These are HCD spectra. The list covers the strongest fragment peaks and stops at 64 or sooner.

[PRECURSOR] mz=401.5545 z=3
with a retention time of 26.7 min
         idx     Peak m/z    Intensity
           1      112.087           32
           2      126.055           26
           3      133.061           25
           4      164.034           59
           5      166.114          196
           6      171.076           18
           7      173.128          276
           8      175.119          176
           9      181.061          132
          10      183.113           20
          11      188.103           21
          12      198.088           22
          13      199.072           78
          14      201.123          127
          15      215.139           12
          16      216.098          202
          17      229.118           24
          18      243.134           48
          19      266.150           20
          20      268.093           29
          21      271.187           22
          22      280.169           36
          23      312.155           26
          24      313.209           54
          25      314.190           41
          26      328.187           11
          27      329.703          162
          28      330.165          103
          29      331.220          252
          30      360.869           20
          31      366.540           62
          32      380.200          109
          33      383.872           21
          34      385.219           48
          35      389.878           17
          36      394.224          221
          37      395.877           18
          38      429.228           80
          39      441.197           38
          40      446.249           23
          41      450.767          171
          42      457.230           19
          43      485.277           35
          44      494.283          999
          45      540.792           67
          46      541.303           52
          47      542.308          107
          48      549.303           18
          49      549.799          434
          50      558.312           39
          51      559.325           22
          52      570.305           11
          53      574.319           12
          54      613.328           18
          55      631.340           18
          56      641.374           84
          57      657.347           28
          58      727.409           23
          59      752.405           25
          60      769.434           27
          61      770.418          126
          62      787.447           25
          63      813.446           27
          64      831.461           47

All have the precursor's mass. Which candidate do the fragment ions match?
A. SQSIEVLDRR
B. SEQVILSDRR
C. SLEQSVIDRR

Best fit: A

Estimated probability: 99%
What each peak is: 175.119 = y1 | 331.220 = y2 | 166.114 = y2++ | 446.249 = y3 | 280.169 = y4++ | 329.703 = y5++ | 787.447 = y6 | 394.224 = y6++ | 450.767 = y7++ | 494.283 = y8++ | 558.312 = y9++ | 216.098 = b2 | 313.209 = y2-H2O | 314.190 = y2-NH3 | 542.308 = y4-NH3 | 641.374 = y5-NH3 | 769.434 = y6-H2O | 770.418 = y6-NH3 | 385.219 = y6-H2O++ | 485.277 = y8-H2O++ | 549.303 = y9-H2O++ | 549.799 = y9-NH3++ | 198.088 = b2-H2O | 199.072 = b2-NH3 | 188.103 = a2 | 395.877 = parent-NH3+++ | 173.128 = internal-SI-CO | 183.113 = internal-SI-H2O | 201.123 = internal-SI | 215.139 = internal-IE-CO | 229.118 = internal-EV | 243.134 = internal-IE | 312.155 = internal-SIE-H2O | 328.187 = internal-VLD | 330.165 = internal-SIE | 457.230 = internal-EVLD | 112.087 = imm R-NH3